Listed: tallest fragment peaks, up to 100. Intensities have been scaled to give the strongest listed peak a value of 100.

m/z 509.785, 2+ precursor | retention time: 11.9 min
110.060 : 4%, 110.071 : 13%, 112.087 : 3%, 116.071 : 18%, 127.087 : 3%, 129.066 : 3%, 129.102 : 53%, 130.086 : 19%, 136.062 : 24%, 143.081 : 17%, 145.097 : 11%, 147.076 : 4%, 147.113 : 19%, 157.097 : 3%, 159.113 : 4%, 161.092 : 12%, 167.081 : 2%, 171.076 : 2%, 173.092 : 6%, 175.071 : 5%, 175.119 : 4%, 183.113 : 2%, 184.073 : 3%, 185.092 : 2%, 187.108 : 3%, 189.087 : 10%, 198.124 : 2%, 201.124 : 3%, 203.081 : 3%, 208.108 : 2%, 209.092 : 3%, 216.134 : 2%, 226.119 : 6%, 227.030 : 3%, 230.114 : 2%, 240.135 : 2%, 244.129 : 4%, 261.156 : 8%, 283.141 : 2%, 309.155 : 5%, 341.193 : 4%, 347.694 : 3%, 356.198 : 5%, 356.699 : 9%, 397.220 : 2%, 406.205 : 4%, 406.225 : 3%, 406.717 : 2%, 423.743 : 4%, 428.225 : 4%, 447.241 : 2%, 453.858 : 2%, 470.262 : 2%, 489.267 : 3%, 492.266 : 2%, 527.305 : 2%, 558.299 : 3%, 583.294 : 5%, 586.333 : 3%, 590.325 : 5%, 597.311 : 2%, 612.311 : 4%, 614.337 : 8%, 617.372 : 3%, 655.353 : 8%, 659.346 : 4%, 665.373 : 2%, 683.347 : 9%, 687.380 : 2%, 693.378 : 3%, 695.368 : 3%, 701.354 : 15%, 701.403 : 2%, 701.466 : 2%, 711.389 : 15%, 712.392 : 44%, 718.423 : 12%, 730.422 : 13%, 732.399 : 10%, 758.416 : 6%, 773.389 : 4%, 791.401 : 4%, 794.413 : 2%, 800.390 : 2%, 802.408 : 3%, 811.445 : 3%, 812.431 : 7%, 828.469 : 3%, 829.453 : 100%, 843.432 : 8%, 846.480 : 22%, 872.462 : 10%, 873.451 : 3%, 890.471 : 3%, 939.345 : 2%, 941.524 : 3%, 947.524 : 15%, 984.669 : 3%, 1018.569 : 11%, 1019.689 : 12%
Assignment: ATQTRTVNK
How sure: 99%
Alternative assignments: none in contention
Chemical formula: C41H75N15O15; Calculated mass: 1017.5567 Da; Intensity explained: 44%; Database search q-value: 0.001; Source protein: Pre-mRNA-processing-splicing factor 8 (PRPF8, Q6P2Q9); Location: 2041-2049
Explained peaks:
- R-NH3 immonium, 112.09
- y1-H2O, 129.10
- y1-NH3, 130.09
- a2, 145.10
- y1, 147.11
- b2, 173.09
- y2-NH3, 244.13
- y2, 261.16
- b3-H2O, 283.14
- y7²⁺, 423.74
- b5, 558.30
- y5, 617.37
- b6, 659.35
- y6, 718.42
- a7, 730.42
- b7, 758.42
- y7-H2O, 828.47
- y7-NH3, 829.45
- y7, 846.48
- b8, 872.46
- y8, 947.52
- parent, 1018.57

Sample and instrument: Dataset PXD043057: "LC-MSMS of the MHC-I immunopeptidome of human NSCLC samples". The sample was prepared from Homo sapiens. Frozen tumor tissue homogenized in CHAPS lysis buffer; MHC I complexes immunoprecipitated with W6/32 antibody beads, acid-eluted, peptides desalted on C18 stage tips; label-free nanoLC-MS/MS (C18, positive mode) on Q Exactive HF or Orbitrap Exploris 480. Conditions of this sample: material: lung tumor tissue; clinical group: non-small cell lung carcinoma; extract: MHC class I immunoprecipitation (W6/32), eluted peptides. Prep note: protease digestion skipped.